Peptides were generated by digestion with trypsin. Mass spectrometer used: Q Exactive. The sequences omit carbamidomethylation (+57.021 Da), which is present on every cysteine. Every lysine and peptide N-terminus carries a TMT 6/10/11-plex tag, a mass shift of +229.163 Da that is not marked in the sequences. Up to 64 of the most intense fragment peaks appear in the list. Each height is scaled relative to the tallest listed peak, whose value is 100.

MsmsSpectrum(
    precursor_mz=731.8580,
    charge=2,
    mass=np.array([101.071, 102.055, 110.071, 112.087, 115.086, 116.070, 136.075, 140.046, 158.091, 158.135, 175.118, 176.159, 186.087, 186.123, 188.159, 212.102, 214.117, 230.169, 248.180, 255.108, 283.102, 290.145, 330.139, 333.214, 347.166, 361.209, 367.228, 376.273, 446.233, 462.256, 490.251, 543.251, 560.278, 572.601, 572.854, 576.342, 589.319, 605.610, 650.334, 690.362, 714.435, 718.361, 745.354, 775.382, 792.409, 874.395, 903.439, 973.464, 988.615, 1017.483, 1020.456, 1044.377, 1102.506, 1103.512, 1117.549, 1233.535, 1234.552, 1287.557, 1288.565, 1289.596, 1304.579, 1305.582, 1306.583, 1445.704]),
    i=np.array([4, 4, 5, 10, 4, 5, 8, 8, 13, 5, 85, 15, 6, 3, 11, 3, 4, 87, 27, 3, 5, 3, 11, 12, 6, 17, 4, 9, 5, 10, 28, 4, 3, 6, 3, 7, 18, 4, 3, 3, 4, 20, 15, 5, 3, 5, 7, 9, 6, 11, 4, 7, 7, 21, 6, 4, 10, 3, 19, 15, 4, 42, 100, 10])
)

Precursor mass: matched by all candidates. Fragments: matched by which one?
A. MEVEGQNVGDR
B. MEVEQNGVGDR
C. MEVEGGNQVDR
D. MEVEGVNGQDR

The peptide is MEVEGQNVGDR (A).

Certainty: 99%
Explained peaks:
- immonium Q, 101.071
- immonium E, 102.055
- immonium R-NH3, 112.087
- y1-NH3, 158.091
- y1, 175.118
- cleaved tag, 230.169
- y2, 290.145
- y3-NH3, 330.139
- a1, 333.214
- y3, 347.166
- b1, 361.209
- y4, 446.233
- a2, 462.256
- b2, 490.251
- y5-NH3, 543.251
- y5, 560.278
- b3, 589.319
- a4, 690.362
- b4, 718.361
- y7, 745.354
- b5, 775.382
- y8, 874.395
- b6, 903.439
- y9, 973.464
- b7, 1017.483
- y10, 1102.506